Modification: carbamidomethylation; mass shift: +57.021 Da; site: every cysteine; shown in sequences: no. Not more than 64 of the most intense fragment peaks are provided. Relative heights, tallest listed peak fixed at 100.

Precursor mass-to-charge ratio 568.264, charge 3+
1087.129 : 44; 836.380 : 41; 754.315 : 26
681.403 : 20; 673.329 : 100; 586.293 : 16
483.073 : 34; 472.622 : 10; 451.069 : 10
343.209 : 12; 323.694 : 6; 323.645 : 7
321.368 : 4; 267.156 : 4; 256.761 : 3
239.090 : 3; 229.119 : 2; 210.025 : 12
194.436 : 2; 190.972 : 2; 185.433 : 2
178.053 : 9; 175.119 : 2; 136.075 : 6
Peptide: QGHNWMLYSQDAPR
Confidence: strong, 90%
Monoisotopic mass: 1701.7682 Da; Species: Clavibacter nebraskensis; Neutral mass: 1701.770 Da
Identified fragments: 136.075 = imm Y; 175.119 = y1; 343.209 = y3; 586.293 = y5; 673.329 = y6; 754.315 = b6; 836.380 = y7

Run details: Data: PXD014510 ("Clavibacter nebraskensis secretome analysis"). organism=Clavibacter nebraskensis NCPPB 2581. Secretomes of a highly aggressive and a weakly aggressive Clavibacter nebraskensis strain were compared after growth in host (corn) and non-host (tomato) xylem sap. The design crosses two strains with two xylem sap media, with biological replicates, analysed by bottom-up proteomics. Cells removed by centrifugation and filtration; filtrate concentrated (10 kDa), TCA-acetone precipitation, reduction, alkylation, dialysis, trypsin digestion, C18 desalting; nanoLC (C18, 120 min gradient) Q Exactive. The sample: material: bacterial secretome; strain: DOAB232 (weakly aggressive); medium: tomato xylem sap (non-host). Cleaved with trypsin. The measurements were made on Q Exactive.